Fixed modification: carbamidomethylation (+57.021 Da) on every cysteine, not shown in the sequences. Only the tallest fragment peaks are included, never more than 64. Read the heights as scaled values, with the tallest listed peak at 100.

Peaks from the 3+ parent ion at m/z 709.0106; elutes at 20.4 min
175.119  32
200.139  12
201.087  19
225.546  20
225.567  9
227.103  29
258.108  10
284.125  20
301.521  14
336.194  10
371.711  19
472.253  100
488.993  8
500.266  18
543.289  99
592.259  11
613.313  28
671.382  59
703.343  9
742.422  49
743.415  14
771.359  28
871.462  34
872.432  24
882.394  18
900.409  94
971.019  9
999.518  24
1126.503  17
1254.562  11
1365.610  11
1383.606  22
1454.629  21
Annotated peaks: y1 at 175.119; internal-AK at 200.139; b2 at 201.087; internal-EP at 227.103; internal-EGA at 258.108; internal-PEG at 284.125; y6²⁺ at 336.194; y7²⁺ at 371.711; y4 at 472.253; y10²⁺ at 500.266; y5 at 543.289; y12²⁺ at 613.313; y6 at 671.382; y7 at 742.422; b7 at 771.359; y8 at 871.462; b8-H2O at 882.394; b8 at 900.409; y10 at 999.518; b10 at 1126.503; b12 at 1254.562; b13 at 1383.606; b14 at 1454.629
Best candidate: EAVREGEEPEGAEAKAPAER
ID confidence: 99%
Elemental formula: C87H141N27O35
Theoretical neutral mass: 2124.0083 Da
Precursor mass error: +0.8 ppm
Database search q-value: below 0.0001
Precursor neutral mass: 2124.010 Da
Residues whose order the peaks leave open: E1-A2, V3-E7, P9-E10, G11-A12, P17-E19

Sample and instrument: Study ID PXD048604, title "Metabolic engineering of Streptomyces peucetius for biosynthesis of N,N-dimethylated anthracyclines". Biological source: Streptomyces peucetius subsp. caesius. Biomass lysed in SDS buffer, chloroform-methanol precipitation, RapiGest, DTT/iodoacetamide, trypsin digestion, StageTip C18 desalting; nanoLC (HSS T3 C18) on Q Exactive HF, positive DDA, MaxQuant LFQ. Enzyme used for proteolysis: trypsin. Fragmentation: HCD; instrument: Q Exactive HF.